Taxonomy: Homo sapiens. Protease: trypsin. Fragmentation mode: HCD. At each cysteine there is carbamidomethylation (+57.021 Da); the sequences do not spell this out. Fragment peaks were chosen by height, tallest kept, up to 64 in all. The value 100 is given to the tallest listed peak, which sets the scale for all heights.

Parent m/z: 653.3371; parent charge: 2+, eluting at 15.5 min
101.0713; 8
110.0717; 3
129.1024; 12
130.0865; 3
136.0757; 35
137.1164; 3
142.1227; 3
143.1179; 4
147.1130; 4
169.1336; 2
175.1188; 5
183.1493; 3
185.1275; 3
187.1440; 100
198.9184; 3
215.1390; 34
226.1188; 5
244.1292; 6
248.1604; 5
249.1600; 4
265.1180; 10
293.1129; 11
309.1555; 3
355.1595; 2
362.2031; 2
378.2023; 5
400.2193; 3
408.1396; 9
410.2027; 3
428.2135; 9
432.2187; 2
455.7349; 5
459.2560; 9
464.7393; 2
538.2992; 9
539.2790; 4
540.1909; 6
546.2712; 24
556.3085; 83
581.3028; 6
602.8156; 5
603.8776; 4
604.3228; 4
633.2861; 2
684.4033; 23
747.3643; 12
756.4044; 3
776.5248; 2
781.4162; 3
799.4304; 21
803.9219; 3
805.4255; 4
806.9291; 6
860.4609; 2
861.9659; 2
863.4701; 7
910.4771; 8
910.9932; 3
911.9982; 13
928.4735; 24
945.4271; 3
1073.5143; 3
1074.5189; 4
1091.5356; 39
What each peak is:
y1-H2O	129.1024
y1-NH3	130.0865
imm. Y	136.0757
y1	147.1130
a2	187.1440
b2	215.1390
int(DK)	244.1292
y2	248.1604
int(YE-CO)	265.1180
int(YE)	293.1129
int(PPN)	309.1555
y3	362.2031
b3	378.2023
y7^2	400.2193
int(YED)	408.1396
int(PPNT)	410.2027
y8-H2O^2	455.7349
y4	459.2560
y8^2	464.7393
y5-H2O	538.2992
y5-NH3	539.2790
y9^2	546.2712
y5	556.3085
y10^2	602.8156
y6	684.4033
y7-H2O	781.4162
y7	799.4304
y8	928.4735
y9-NH3	1074.5189
y9	1091.5356
Ranked matches:
- TLYEDKPPNTK (confident, 99%)
Calculated mass: 1304.6612 Da
Precursor error: -1.2 ppm
Share of listed intensity explained: 77%
Bond coverage: 10 of 10
Organism: Homo sapiens
Neutral mass: 1304.660 Da
Order taken from the database: none